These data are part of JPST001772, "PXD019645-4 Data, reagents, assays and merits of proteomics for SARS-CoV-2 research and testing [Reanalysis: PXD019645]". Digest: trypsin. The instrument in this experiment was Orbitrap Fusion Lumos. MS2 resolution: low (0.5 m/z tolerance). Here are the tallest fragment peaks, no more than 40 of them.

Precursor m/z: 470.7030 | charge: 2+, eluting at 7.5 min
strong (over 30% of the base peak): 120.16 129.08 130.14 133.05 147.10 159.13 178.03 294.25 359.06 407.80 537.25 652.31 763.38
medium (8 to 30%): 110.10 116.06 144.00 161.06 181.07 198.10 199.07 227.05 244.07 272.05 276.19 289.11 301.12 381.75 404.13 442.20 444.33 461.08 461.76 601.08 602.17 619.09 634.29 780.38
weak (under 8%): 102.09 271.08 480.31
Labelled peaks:
* 147.10 = y1
* 294.25 = y2
* 480.31 = y3
* 537.25 = y4
* 652.31 = y5
* 780.38 = y6
* 289.11 = b2
* 404.13 = b3
* 461.08 = b4
* 129.08 = y1-H2O
* 276.19 = y2-H2O
* 634.29 = y5-H2O
* 271.08 = b2-H2O
* 272.05 = b2-NH3
* 133.05 = a1
* 461.76 = p-H2O++
* 120.16 = immonium F
* 159.13 = immonium W
Peptide candidates:
  C[Carbamidomethyl]QDGWFK, probability 0.99
Elemental formula: C42H57N11O12S
Calculated mass: 939.3909 Da
Precursor mass error: +0.6 ppm
Cleavages seen: 6 of 6
Precursor neutral mass: 939.391 Da